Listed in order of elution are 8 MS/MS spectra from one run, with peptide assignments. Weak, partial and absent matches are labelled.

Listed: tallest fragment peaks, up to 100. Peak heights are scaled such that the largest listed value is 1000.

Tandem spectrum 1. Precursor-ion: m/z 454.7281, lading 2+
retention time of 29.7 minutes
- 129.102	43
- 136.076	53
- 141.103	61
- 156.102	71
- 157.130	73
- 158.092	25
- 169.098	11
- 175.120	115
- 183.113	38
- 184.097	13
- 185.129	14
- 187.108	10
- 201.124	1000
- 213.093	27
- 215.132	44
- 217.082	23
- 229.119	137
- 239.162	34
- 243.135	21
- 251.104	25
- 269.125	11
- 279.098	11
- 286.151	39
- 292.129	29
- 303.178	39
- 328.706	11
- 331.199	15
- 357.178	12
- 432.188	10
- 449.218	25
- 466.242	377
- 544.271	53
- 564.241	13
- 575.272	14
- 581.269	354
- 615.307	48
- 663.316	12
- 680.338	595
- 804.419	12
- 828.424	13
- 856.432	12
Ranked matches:
  DIVDYQR (prob. 99%)
Precursor mass error: +1.9 ppm
Fragment matches: imm. Y at 136.076, y1-NH3 at 158.092, y1 at 175.120, a2 at 201.124, b2 at 229.119, internal-DY-CO at 251.104, internal-DY at 279.098, y2-NH3 at 286.151, internal-YQ at 292.129, y2 at 303.178, y3-NH3 at 449.218, y3 at 466.242, y4-NH3 at 564.241, y4 at 581.269, y5-NH3 at 663.316, y5 at 680.338

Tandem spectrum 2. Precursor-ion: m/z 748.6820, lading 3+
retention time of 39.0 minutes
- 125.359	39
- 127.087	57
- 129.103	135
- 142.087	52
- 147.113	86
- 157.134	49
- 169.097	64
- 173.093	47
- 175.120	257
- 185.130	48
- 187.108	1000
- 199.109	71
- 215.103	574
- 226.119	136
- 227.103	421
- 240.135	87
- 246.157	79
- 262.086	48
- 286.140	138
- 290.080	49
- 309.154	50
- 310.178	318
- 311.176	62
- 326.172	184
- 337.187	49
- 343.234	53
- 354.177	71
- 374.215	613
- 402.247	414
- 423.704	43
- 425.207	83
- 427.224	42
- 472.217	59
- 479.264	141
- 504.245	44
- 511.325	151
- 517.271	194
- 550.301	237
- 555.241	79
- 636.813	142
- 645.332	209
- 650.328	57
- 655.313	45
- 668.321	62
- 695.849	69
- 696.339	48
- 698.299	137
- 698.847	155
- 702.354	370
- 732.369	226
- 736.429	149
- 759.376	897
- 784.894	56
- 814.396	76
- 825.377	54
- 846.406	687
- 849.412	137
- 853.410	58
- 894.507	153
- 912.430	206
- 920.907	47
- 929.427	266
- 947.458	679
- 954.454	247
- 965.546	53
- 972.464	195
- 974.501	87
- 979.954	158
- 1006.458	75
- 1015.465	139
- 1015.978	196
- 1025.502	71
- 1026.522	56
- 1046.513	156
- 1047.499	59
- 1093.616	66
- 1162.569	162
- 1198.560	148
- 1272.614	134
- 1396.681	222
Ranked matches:
  DVATC(cam)EATPHHLTLSADDYK (prob. 99%)
Precursor mass error: +3.4 ppm
Fragment matches: y1-H2O at 129.103, y1 at 147.113, a2 at 187.108, b2 at 215.103, b3 at 286.140, y2 at 310.178, y3 at 425.207, y11++ at 650.328, y6 at 698.299, y12++ at 698.847, y14++ at 784.894, y15++ at 849.412, y8 at 912.430, y16-NH3++ at 920.907, y16++ at 929.427, y17++ at 979.954, y18-H2O++ at 1006.458, y18++ at 1015.465, y9 at 1025.502, y10 at 1162.569, y12 at 1396.681
Likely interfering peptide: LAEDGSIQGTPEVTSGGGADGVAR/3 at m/z 748.70, with y1 at 175.120, b2 at 185.130, y2 at 246.157, y4 at 402.247, y5 at 517.271, y7 at 645.332, y8 at 702.354, y9 at 759.376, b8 at 814.396, y10 at 846.406, y11 at 947.458, b10 at 972.464, b12 at 1198.560, y14 at 1272.614

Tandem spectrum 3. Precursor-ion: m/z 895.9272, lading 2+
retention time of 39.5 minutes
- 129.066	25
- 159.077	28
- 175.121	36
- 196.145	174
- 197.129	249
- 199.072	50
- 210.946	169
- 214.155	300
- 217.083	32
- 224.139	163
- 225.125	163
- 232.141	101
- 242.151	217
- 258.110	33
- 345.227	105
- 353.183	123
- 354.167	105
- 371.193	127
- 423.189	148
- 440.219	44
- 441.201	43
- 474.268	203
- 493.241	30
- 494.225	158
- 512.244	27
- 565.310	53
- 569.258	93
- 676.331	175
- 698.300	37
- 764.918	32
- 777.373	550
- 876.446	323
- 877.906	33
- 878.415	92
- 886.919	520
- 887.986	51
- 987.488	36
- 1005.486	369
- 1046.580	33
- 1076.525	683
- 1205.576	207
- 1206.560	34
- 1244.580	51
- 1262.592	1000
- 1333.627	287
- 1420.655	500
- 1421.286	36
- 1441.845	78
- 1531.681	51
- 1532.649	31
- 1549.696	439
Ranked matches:
  QLESAGEAEVTSDEIGR (prob. 99%)
Precursor mass error: +3.8 ppm
Fragment matches: internal-AG at 129.066, internal-SA at 159.077, y1 at 175.121, internal-ES-H2O at 199.072, a2 at 214.155, internal-ES at 217.083, b2-H2O at 224.139, b2-NH3 at 225.125, y2 at 232.141, b2 at 242.151, internal-AGE at 258.110, y3 at 345.227, b3-H2O at 353.183, b3-NH3 at 354.167, b3 at 371.193, b4-H2O at 440.219, b4-NH3 at 441.201, y4 at 474.268, b5-NH3 at 512.244, b6-NH3 at 569.258, y6 at 676.331, b7-NH3 at 698.300, y7 at 777.373, y8 at 876.446, precursor-H2O++ at 886.919, y9-H2O at 987.488, y9 at 1005.486, y10 at 1076.525, y11 at 1205.576, y12-H2O at 1244.580, y12 at 1262.592, y13 at 1333.627, y14 at 1420.655, y15-H2O at 1531.681, y15 at 1549.696

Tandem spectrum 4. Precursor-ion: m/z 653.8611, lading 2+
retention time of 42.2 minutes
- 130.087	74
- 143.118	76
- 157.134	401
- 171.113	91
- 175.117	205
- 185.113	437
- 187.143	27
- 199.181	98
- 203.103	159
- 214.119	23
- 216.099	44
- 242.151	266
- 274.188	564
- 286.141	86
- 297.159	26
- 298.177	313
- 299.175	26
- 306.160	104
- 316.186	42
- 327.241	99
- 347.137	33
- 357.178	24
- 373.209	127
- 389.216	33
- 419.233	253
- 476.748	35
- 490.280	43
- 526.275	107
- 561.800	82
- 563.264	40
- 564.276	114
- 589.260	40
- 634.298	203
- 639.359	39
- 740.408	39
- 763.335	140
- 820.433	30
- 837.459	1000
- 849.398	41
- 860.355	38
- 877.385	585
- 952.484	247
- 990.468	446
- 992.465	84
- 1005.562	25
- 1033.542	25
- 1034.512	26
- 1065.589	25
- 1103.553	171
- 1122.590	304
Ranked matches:
  AIGLDPTLHDVR (prob. 99%)
Precursor mass error: +2.7 ppm
Fragment matches: internal-IG-CO at 143.118, a2 at 157.134, internal-IG at 171.113, y1 at 175.117, b3 at 242.151, y2 at 274.188, internal-GLD at 286.141, y3 at 389.216, y7++ at 419.233, y8++ at 476.748, y4 at 526.275, y10++ at 561.800, internal-PTLHD at 564.276, y5 at 639.359, y6 at 740.408, y7-NH3 at 820.433, y7 at 837.459, y8 at 952.484, b10 at 1033.542, y10 at 1122.590

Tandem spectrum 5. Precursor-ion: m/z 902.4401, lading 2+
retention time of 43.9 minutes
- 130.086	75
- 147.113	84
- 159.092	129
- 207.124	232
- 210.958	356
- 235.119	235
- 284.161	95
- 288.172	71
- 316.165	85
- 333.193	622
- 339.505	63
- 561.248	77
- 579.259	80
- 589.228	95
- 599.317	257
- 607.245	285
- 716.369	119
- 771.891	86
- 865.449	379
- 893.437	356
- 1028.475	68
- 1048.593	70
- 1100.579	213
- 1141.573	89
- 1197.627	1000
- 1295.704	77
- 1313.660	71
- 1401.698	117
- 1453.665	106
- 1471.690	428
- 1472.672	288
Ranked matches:
  EDQPHPPQVIGSADWK (prob. 90%)
Precursor mass error: +3.8 ppm
Fragment matches: y1-NH3 at 130.086, y1 at 147.113, imm. W at 159.092, internal-PH-CO at 207.124, internal-PH at 235.119, y2-NH3 at 316.165, y2 at 333.193, b5-H2O at 589.228, y11++ at 599.317, b5 at 607.245, y13++ at 716.369, y14-NH3++ at 771.891, precursor-H2O++ at 893.437, b9 at 1028.475, y10 at 1100.579, b10 at 1141.573, y11 at 1197.627, b14-H2O at 1453.665, b14 at 1471.690

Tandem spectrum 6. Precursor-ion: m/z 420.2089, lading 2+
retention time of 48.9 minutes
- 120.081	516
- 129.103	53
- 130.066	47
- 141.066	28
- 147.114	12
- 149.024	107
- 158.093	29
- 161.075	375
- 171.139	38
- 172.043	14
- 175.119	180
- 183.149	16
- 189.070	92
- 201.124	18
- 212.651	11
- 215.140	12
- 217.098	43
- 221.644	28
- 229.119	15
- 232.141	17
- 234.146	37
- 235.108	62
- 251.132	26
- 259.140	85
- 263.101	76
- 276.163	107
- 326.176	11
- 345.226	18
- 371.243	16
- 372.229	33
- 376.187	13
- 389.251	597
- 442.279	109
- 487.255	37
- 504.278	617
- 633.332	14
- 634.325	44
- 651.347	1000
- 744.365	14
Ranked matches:
  GMFDLTR (prob. 99%)
Precursor mass error: +3.0 ppm
Fragment matches: imm. F at 120.081, y1-NH3 at 158.093, a2 at 161.075, y1 at 175.119, b2 at 189.070, internal-DL-CO at 201.124, internal-LT at 215.140, internal-DL at 229.119, internal-FD-CO at 235.108, y2-NH3 at 259.140, internal-FD at 263.101, y5++ at 326.176, y3-H2O at 371.243, y3-NH3 at 372.229, internal-FDL at 376.187, y3 at 389.251, y4-NH3 at 487.255, y4 at 504.278, y5-H2O at 633.332, y5-NH3 at 634.325, y5 at 651.347

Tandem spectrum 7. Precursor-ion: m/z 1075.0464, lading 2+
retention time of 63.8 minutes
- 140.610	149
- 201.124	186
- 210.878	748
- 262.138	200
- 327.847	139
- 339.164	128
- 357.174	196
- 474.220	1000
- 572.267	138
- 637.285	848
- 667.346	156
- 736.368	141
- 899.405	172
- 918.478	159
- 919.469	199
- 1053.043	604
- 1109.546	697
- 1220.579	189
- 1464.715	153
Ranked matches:
  DLQTGGINIQPIYVYPDDK (prob. 90%)
Precursor mass error: +2.0 ppm
Fragment matches: a2 at 201.124, y2 at 262.138, b3-H2O at 339.164, b3 at 357.174, y4 at 474.220, b6 at 572.267, y5 at 637.285, b7-H2O at 667.346, y7 at 899.405, y9 at 1109.546, y10-NH3 at 1220.579, y12 at 1464.715

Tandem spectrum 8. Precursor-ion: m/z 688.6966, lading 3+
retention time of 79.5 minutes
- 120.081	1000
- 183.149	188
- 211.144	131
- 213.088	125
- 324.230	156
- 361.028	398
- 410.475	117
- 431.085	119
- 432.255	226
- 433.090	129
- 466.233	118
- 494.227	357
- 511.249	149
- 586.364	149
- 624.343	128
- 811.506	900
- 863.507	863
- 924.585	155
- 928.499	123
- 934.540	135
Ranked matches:
  QEGPVLEETFAPILYVMK (prob. 60%)
Fragment matches: imm. F at 120.081, internal-PI-CO at 183.149, internal-PI at 211.144, internal-PIL at 324.230, y7++ at 432.255, b5-NH3 at 494.227, b5 at 511.249, y7 at 863.507, y8 at 934.540

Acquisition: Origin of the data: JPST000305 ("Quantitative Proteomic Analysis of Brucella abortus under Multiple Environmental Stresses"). Sample origin: Brucella abortus. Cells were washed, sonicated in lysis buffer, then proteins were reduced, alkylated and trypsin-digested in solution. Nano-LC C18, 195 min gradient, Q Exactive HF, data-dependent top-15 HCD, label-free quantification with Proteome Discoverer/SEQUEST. Experimental condition: strain: 104-M; material: cells. Digestion protease: trypsin.